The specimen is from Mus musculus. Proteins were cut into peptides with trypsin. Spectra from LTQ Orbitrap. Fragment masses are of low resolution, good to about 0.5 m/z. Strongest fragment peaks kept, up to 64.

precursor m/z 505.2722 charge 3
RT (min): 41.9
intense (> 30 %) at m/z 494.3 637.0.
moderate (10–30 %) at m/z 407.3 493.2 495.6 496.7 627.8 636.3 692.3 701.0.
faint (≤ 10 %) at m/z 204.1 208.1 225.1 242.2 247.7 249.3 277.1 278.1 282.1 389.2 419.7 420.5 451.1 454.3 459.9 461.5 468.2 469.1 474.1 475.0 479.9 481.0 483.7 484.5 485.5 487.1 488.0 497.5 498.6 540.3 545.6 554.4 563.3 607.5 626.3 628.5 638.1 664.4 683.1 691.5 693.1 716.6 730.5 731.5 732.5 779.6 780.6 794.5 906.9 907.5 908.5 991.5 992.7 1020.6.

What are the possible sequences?
IQFK(+6.02)PDDGISPER(+6.02)
Reliability: 99%

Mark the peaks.
204.1 = y3++, 225.1 = b2-NH3, 242.2 = b2, 247.7 = y4++, 407.3 = y3, 494.3 = y4, 496.7 = y9++, 563.3 = y10++, 637.0 = y11++, 664.4 = y6, 692.3 = y12-NH3++ or y12-H2O++, 701.0 = y12++, 779.6 = y7, 780.6 = y7 isotope, 907.5 = b8, 908.5 = b8 isotope, 991.5 = y9, 992.7 = y9 isotope, 1020.6 = b9

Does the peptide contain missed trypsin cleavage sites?
No.

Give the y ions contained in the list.
y3, y4, y6, y7, y9, y10, y11 and y12.

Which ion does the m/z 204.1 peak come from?
m/z: 204.1 | Ion: y3++ | Description: the last 3 residues (PER), charge 2+